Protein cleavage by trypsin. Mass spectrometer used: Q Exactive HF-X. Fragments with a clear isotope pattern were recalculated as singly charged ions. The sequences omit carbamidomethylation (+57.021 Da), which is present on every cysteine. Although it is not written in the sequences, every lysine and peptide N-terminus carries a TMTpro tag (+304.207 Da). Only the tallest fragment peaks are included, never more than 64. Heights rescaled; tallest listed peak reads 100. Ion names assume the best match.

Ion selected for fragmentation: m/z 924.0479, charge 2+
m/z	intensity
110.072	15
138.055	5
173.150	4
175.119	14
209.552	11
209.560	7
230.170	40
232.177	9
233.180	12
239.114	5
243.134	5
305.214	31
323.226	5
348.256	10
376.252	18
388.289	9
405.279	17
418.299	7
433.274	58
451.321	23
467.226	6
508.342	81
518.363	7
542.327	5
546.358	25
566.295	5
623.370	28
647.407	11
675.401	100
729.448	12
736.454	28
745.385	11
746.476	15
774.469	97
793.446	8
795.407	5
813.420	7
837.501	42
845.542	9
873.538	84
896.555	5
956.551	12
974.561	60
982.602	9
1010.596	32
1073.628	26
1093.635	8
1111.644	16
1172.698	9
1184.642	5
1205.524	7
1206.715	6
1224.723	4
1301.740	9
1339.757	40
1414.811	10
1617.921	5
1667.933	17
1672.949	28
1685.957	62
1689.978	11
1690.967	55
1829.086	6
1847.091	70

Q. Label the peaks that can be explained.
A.
mz,ion
110.072,imm(H)
239.114,internal HT
243.134,internal LE
305.214,cleaved tag
405.279,a1
433.274,b1
451.321,y1
467.226,internal HTLD
508.342,y2
518.363,a2
546.358,b2
623.370,y3
647.407,a3
675.401,b3
736.454,y4
746.476,a4
774.469,b4
837.501,y5
845.542,a5
873.538,b5
956.551,y6-H2O
974.561,y6
982.602,a6
1010.596,b6
1073.628,y7
1093.635,b7-H2O
1111.644,b7
1172.698,y8
1206.715,b8-H2O
1224.723,b8
1301.740,y9
1339.757,b9
1847.091,parent

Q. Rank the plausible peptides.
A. QLEVVHTLDGK
Estimated probability: 0.99

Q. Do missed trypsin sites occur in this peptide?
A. It has none.